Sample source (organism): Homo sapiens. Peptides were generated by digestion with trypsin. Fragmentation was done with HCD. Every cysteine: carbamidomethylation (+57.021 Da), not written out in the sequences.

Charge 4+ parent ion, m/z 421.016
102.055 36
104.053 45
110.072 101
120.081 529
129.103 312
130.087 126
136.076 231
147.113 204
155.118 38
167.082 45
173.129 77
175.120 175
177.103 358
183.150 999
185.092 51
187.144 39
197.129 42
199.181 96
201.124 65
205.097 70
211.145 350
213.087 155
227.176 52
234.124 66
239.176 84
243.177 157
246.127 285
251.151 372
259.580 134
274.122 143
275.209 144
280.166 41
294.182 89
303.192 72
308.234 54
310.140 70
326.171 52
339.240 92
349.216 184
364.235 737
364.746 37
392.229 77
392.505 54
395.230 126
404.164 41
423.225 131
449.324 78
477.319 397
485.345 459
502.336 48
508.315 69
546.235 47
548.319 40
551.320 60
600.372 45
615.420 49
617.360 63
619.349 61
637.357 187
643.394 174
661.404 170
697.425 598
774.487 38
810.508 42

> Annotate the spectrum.
364.235 (b3); 697.425 (y6); 485.345 (y4); 477.319 (b4); 251.151 (b2); 129.103 (y1-H2O); 147.113 (y1); 349.216 (y6++); 643.394 (b6-H2O); 661.404 (b6); 243.177 (y4++); 275.209 (y2); 423.225 (PLPD internal); 130.087 (y1-NH3); 395.230 (PSLP internal); 110.072 (immonium H); 339.240 (PIK internal); 449.324 (a4); 303.192 (y8+++); 310.140 (PDP internal); 508.315 (PSLPL internal); 551.320 (PDPIK internal); 326.171 (LPD internal); 600.372 (y5); 810.508 (y7); 774.487 (b7)

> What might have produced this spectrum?
* LHLIPSLPLPDPIKK, probability 0.99

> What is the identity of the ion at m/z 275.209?
The ion y2 accounts for m/z 275.209: the last 2 residues (KK), charge 1+.

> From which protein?
Ankyrin repeat and SOCS box protein 1 (ASB1, Q9Y576), residues 316 to 330.

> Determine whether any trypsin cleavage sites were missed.
Total missed: 1 (after K14).

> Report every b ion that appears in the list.
b2, b3, b4, b6 and b7.